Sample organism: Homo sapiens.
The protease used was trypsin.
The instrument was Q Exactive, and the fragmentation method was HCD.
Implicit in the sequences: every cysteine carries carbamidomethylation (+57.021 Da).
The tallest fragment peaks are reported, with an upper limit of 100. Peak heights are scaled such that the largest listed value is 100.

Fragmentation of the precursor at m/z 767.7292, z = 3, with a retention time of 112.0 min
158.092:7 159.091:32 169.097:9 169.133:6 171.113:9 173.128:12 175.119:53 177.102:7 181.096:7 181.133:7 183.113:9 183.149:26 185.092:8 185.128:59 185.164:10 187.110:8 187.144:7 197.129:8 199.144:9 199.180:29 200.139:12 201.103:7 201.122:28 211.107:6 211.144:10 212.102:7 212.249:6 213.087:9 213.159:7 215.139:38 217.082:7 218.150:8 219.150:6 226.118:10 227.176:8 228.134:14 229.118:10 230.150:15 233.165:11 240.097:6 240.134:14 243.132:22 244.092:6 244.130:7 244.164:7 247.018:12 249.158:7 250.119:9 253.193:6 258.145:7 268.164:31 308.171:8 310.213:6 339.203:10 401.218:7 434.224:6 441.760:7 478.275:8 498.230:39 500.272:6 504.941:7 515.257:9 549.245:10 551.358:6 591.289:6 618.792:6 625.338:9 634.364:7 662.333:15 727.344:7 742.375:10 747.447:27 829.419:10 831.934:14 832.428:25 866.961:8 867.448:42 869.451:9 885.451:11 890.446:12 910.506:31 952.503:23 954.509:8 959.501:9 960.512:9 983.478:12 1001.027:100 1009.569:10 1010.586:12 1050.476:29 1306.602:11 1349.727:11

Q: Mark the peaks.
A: 200.139 [a3] | 201.122 [y2-NH3] | 218.150 [y2] | 228.134 [b3] | 434.224 [y4] | 478.275 [b5] | 549.245 [y5] | 634.364 [b7] | 662.333 [y6] | 747.447 [b8] | 890.446 [y8] | 910.506 [b9] | 1009.569 [b10] | 1050.476 [y9]

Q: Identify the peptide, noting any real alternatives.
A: VGALHGVLYVLECDLLDDTAK
Conf.: very high

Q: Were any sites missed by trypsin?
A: Zero missed sites.

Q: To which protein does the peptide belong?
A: Huntingtin (HTT, P42858), residues 2780 to 2800.

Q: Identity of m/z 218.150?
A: Peak m/z 218.150 -> y2: the last 2 residues (AK), charge 1+.

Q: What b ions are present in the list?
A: b3, b5, b7, b8, b9 and b10.